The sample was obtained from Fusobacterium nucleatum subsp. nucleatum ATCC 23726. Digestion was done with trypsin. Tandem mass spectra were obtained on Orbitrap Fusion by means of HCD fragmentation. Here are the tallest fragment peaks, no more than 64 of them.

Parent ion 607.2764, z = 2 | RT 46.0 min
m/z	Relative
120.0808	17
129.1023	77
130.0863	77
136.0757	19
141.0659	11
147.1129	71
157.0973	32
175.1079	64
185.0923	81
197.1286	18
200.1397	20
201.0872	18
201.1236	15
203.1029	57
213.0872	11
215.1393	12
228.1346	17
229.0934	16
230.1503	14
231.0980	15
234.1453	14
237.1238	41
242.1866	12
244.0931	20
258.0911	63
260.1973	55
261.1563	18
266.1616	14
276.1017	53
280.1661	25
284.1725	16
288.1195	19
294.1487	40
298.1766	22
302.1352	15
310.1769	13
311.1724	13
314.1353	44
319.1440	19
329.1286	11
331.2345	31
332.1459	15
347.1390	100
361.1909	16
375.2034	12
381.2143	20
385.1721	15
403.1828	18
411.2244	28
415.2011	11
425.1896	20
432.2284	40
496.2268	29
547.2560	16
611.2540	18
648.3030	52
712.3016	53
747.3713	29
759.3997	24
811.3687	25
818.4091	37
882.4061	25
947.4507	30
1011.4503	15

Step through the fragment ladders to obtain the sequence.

Precursor record: m/z 607.2764 | charge 2+ | neutral mass 1212.538 Da.

y series, read from the C-terminus, starting from water plus a proton (19.018):
y1 147.1129: +128.0951 = K
y2 294.1487: +147.0358 = M(+15.99)
y3 425.1896: +131.0409 = M
y4 496.2268: +71.0372 = A
y5 611.2540: +115.0272 = D
y6 712.3016: +101.0476 = T
y7 811.3687: +99.0671 = V
y8 882.4061: +71.0374 = A
y9 1011.4503: +129.0442 = E
What remains between the final y ion and the whole peptide (MH+)? 202.10 = a gap (could be A + M, or T + T, in either order)

b ladder (N-terminus first), start = proton (1.007):
b2 203.1029: +202.0956 = a gap (could be A + M, or T + T, in either order)
b3 332.1459: +129.0430 = E
b4 403.1828: +71.0369 = A

Putting the steps together: [202.0956 Da]EAVTDAMM(+15.99)K. This is not a full sequence.

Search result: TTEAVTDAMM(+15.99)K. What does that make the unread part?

202.0956 Da is TT, whose residues add up to 202.095.
Total: 1212.537 Da calculated, 1212.538 Da from the precursor.

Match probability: 95%
Interpreted peaks:
- b2-18, 185.09
- y1-17, 130.09
- y1-18, 129.10
- y1, 147.11
- a2, 175.11
- b2, 203.10
- y6, 712.30
- y6-64, 648.30
- b3-18, 314.14
- y4-64, 432.23
- y2, 294.15
- y8-64, 818.41
- y9-64, 947.45
- y7-64, 747.37
- y4, 496.23
- y8, 882.41
- y7, 811.37
- y3, 425.19
- internal TDA, 288.12
- b4, 403.18
- y5, 611.25
- y5-64, 547.26
- y3-64, 361.19
- b4-18, 385.17
- internal TEA, 302.14
- y9, 1011.45
- b3, 332.15
- y2-64, 230.15